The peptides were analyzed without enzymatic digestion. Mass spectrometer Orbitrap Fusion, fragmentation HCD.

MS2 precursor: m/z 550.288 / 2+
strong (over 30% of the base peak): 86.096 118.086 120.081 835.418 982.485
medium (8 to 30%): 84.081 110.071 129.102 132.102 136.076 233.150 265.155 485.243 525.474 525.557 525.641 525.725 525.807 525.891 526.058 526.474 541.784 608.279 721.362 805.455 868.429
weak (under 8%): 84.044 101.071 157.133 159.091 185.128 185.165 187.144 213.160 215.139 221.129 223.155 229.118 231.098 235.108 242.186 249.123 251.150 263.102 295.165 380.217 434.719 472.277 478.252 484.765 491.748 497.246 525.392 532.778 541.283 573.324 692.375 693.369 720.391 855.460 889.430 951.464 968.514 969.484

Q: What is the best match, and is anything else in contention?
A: KLTETFDFV - 99%

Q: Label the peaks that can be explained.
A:
118.086	y1
265.155	y2
242.186	b2
472.277	b4
573.324	b5
720.391	b6
835.418	b7
982.485	b8
491.748	b8^2
541.283	parent-H2O^2
187.144	int LT-CO
215.139	int LT
221.129	int TF-CO
231.098	int TE
235.108	int FD-CO
249.123	int TF
263.102	int FD
84.044	imm(E-H2O)
84.081	imm(K-NH3)
86.096	imm(L/I)
120.081	imm(F)

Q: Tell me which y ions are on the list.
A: y1 and y2.